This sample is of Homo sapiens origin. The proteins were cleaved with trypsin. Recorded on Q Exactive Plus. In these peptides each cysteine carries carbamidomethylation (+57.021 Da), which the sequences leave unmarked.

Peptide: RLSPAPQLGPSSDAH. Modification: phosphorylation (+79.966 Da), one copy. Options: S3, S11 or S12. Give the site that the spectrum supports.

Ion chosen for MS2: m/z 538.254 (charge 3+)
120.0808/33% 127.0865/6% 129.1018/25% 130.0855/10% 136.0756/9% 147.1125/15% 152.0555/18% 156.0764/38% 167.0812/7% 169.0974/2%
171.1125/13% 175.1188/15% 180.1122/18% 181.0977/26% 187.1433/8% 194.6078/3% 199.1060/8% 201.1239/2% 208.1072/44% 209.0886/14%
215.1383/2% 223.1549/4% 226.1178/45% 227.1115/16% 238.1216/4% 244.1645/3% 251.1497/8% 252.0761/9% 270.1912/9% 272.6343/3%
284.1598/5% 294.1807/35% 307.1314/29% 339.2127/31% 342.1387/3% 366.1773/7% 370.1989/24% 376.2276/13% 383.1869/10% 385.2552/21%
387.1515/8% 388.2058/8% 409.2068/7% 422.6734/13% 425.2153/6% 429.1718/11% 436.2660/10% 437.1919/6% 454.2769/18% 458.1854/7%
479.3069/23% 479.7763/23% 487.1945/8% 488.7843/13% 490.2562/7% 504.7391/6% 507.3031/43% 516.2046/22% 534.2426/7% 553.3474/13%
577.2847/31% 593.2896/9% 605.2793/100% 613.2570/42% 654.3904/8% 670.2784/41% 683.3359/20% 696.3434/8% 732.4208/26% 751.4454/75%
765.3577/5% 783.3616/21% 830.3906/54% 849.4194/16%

The site is S3, and the peptide is written RLS[+79.9663]PAPQLGPSSDAH. Judged by b5 at 605.2793, y6 at 613.2570 and b7 at 830.3906, the fit is to S3 and not to S11. Fits S3, not S12: b5 at 605.2793, y6 at 613.2570 and b7 at 830.3906.

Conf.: 0.99
Peaks accounted for:
- 127.0865: b2-17^2
- 156.0764: y1
- 169.0974: int(PA)
- 171.1125: int(LG)
- 226.1178: int(PQ)
- 227.1115: y2
- 270.1912: b2
- 307.1314: y6^2
- 339.2127: b3-98
- 342.1387: y3
- 387.1515: int(PSSD)
- 429.1718: y4
- 436.2660: b4-98
- 437.1919: b3
- 458.1854: int(PSSDA)
- 504.7391: y10^2
- 507.3031: b5-98
- 516.2046: y5
- 534.2426: b4
- 577.2847: a5
- 605.2793: b5
- 613.2570: y6
- 670.2784: y7
- 732.4208: b7-98
- 765.3577: y8-18
- 783.3616: y8
- 830.3906: b7